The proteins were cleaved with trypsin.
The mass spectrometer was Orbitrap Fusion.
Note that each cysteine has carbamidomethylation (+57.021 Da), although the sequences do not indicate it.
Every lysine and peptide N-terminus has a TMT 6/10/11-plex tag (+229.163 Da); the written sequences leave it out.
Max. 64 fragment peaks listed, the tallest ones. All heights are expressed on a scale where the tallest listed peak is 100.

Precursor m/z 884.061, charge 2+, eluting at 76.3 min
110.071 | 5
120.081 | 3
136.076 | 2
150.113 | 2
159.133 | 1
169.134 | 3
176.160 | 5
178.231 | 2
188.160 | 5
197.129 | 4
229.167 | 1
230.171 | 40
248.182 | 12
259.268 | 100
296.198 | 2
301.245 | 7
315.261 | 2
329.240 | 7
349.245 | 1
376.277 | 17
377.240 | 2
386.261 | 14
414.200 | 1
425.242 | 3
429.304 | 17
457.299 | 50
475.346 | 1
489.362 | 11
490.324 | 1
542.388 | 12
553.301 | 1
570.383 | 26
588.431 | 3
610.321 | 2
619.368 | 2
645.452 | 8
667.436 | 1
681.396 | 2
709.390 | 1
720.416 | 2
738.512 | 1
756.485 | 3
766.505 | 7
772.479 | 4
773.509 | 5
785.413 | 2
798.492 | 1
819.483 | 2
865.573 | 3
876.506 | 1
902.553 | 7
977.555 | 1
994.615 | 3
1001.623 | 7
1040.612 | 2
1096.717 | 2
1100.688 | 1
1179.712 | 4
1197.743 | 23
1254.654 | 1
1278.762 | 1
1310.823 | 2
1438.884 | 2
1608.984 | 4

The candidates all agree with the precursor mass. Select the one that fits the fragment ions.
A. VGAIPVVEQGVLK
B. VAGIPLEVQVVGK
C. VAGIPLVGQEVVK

Best fit: A
b and y ions matched: 20 for A, 9 for B and 10 for C.

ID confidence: 0.99
Peak annotations: 169.134 internal-PV-CO, 197.129 internal-PV, 230.171 cleaved tag, 296.198 internal-PVV, 301.245 a1+, 329.240 b1+, 376.277 y1+, 386.261 b2+, 414.200 internal-VEQG, 425.242 internal-PVVE, 429.304 a3+, 457.299 b3+, 489.362 y2+, 542.388 a4+, 553.301 internal-PVVEQ, 570.383 b4+, 588.431 y3+, 610.321 internal-PVVEQG, 645.452 y4+, 667.436 b5+, 738.512 a6+, 756.485 y5-NH3+, 766.505 b6+, 773.509 y5+, 865.573 b7+, 902.553 y6+, 994.615 b8+, 1001.623 y7+, 1100.688 y8+, 1197.743 y9+, 1278.762 b11+, 1310.823 y10+, 1438.884 y12+